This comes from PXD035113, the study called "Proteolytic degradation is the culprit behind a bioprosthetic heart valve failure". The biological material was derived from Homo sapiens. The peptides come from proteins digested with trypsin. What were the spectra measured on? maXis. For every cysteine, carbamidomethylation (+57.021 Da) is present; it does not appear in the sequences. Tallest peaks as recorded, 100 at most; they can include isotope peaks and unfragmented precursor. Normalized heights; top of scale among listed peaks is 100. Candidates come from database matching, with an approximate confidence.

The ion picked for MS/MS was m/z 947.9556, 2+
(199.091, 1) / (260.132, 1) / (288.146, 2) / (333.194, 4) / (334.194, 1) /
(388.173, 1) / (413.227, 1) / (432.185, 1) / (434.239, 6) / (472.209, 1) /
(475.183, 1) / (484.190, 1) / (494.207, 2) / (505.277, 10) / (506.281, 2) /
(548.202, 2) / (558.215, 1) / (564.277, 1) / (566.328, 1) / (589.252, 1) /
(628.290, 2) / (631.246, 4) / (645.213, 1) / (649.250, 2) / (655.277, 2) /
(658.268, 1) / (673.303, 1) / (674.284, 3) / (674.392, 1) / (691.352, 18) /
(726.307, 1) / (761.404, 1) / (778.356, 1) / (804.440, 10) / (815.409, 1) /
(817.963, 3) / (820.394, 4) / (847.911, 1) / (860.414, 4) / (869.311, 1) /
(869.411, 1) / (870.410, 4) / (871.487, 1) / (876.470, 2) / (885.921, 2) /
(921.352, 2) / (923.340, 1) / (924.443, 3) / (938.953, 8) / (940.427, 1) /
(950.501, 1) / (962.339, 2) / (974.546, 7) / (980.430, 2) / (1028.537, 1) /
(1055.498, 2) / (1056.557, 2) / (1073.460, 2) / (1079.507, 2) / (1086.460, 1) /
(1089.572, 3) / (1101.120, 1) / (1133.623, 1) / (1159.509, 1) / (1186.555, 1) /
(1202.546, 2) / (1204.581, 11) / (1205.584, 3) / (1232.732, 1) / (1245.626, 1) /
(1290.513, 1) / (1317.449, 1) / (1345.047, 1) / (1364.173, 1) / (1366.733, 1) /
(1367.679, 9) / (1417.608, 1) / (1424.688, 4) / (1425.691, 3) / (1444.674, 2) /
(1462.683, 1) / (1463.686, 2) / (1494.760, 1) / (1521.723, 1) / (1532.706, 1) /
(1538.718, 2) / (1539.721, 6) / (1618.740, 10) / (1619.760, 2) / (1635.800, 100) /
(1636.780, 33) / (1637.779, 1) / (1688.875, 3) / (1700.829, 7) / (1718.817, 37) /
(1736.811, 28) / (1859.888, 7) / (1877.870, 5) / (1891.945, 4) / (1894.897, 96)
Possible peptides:
1. ASTPNGYDN(deam)GIIWATWK (99%)
Elemental formula: C87H123N21O27
Share of listed intensity explained: 70%
Source protein: Fibrinogen gamma chain (FGG, P02679)
Precursor neutral mass: 1893.897 Da
Residues whose order the peaks leave open: A1-S2, G10-I11, W16-K17
Annotation:
- 333.194: y2
- 434.239: y3
- 505.277: y4
- 691.352: y5
- 804.440: y6
- 974.546: y8
- 1089.572: y9
- 1204.581: y10
- 1367.679: y11
- 1424.688: y12
- 1538.718: y13
- 1635.800: y14
- 1736.811: y15
- 921.352: b9
- 1521.723: y13-NH3
- 1618.740: y14-NH3
- 1718.817: y15-H2O
- 860.414: y15-NH3^2+
- 673.303: b7-H2O
- 674.284: b7-NH3
- 1073.460: b11-H2O
- 1186.555: b12-H2O
- 938.953: parent-H2O^2+
- 1894.897: parent
- 432.185: internal PNGY
- 334.194: y2 M+1
- 506.281: y4 M+1
- 1205.584: y10 M+1
- 1425.691: y12 M+1